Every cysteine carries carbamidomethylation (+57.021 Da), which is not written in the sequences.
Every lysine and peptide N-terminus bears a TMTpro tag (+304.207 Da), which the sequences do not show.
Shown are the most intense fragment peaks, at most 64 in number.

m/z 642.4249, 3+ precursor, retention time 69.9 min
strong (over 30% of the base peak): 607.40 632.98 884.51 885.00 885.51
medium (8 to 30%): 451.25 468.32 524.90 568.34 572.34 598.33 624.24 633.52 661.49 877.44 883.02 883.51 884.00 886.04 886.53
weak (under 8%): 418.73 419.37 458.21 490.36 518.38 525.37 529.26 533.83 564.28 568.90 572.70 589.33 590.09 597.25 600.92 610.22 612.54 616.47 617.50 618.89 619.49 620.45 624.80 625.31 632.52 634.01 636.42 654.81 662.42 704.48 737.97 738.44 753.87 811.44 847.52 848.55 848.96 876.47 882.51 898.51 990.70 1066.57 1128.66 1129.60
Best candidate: KVVLSEPLK (confident, 99%)
Chemical formula: C71[13C]21H160N14[15N]6O22
Calculated monoisotopic mass: 1924.2543 Da
Error: -0.7 ppm
Backbone bonds with an ion: 6 of 8
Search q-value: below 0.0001
Order not fixed by the main ion series: K1-V3
Ions assigned: {"y(1)": 451.25, "b(3)++": 468.32, "b(4)++": 524.90, "y(2)": 564.28, "b(5)++": 568.34, "b(6)-H2O++ or b(6)-NH3++": 624.24, "b(6)++": 632.98, "y(3)": 661.49, "y(3) M+1": 662.42, "b(8)++": 737.97, "y(5)": 877.44, "y(6)": 990.70}

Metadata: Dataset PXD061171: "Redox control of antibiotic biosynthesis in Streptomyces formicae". Material from Streptomyces formicae was analysed. Sample conditions: material: whole-cell biomass; medium: SFM agar; time: 5 days growth. Protease used: trypsin. Instrument: Orbitrap Eclipse (fragmentation by CID). Fragment masses are of low resolution, good to about 0.5 m/z.